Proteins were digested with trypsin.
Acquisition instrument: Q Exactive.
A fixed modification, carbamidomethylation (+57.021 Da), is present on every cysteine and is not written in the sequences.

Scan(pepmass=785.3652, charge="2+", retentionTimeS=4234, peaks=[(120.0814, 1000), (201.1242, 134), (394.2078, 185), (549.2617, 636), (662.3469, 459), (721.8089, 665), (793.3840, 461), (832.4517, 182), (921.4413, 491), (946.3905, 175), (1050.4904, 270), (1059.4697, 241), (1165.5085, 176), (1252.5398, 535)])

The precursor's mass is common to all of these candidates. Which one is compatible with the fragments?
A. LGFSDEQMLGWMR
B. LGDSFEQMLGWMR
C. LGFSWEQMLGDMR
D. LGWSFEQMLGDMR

Best fit: A

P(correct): 99%
Interpreted peaks:
120.0814 immonium F
549.2617 y4
662.3469 y5
793.3840 y6
921.4413 y7
1050.4904 y8
1165.5085 y9
1252.5398 y10